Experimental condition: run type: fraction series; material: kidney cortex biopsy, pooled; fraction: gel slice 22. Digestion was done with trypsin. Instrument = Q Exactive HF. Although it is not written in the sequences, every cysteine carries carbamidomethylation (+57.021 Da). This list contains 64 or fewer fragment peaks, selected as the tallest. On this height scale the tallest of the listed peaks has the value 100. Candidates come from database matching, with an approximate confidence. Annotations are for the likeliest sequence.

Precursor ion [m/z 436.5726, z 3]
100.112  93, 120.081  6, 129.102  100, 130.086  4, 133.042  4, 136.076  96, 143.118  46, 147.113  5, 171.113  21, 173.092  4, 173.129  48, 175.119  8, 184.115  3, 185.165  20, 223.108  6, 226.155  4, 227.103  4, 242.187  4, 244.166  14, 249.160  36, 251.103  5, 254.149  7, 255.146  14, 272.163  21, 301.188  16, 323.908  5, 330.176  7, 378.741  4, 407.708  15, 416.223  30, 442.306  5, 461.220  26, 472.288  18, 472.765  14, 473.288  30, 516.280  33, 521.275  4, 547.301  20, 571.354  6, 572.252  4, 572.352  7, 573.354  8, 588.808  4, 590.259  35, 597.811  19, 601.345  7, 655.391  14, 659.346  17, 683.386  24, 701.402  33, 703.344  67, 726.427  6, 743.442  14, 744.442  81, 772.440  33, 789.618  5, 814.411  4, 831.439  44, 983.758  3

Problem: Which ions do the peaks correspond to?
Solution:
ion	m/z
y1 +K	147.113
y2 +P	244.166
y3 +G	301.188
y4 +C	461.220
y5 +E	590.259
y6 +I	703.344
y7 +K	831.439
y7++	416.223
y8++ +L	472.765
y9++ +S	516.280
y10++ +Y	597.811
y1-H2O	129.102
y1-NH3	130.086
y2-H2O	226.155
y5-H2O	572.252
y7-NH3	814.411
y7-NH3++	407.708
y10-H2O++	588.808
a2	249.160
Imm-C(cam)	133.042
Imm-Y	136.076

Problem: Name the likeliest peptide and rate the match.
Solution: IYSLKIECGPK [0.99]

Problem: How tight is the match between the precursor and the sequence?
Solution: The calculated value is m/z 436.5724, and the resulting error is +0.4 ppm.

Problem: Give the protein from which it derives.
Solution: Ubiquitin-conjugating enzyme E2 variant 1 (UBE2V1, Q13404), residues 64 to 74.

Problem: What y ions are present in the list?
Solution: y1, y2, y3, y4, y5, y6, y7, y8, y9 and y10.

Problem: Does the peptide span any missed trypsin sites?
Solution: Missed cleavage count: 1; located after K5.